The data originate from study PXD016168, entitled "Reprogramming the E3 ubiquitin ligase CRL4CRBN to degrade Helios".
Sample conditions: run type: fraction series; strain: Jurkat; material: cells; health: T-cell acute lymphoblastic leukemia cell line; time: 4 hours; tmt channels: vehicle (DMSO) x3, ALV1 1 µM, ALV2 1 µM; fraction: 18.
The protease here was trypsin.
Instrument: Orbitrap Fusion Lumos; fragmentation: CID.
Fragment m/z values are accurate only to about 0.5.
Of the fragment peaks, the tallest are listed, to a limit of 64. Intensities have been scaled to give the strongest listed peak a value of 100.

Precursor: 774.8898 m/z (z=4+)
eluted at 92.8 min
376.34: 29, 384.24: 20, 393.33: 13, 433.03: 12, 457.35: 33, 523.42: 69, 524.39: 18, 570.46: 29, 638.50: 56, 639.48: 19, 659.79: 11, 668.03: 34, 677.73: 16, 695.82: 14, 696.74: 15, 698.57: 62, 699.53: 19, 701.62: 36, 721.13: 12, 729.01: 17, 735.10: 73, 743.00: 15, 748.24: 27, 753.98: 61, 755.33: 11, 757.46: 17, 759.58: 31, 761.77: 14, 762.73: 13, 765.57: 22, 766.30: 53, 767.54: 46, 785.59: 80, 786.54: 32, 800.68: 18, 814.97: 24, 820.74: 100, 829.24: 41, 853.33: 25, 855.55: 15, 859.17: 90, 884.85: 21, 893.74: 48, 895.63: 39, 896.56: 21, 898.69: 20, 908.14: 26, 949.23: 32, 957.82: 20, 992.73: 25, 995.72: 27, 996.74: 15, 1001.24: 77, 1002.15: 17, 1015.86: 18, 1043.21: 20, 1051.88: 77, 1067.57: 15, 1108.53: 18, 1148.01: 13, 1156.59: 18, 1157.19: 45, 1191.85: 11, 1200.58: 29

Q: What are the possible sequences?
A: [TMT6plex]-LNIQSPLTSQENSHNHGDGAEDFK[TMT6plex]
Confidence in the match: firm
Also possible: -

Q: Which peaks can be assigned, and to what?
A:
376.34: y1
457.35: b2
523.42: y2
524.39: y2 M+1
570.46: b3
638.50: y3
639.48: y3 M+1
668.03: y16 3+
698.57: b4
699.53: b4 M+1
701.62: y17 3+
735.10: b18 3+
753.98: b19 3+
767.54: y4
785.59: b5
786.54: b5 M+1
829.24: y13 2+
859.17: b22 3+
893.74: y14 2+
895.63: y6
896.56: y6 M+1
957.82: y15 2+
995.72: b7
996.74: b7 M+1
1001.24: y16 2+
1015.86: b16 2+
1051.88: y17 2+
1067.57: y8
1156.59: y19 2+ or b20-H2O 2+

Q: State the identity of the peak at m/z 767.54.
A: Identity of m/z 767.54: y4 - the last 4 residues (EDFK), charge 1+.

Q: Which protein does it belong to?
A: Paired amphipathic helix protein Sin3b (SIN3B, O75182), residues 118 to 141.

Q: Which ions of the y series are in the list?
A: y1, y2, y3, y4, y6, y8, y13, y14, y15, y16 and y17.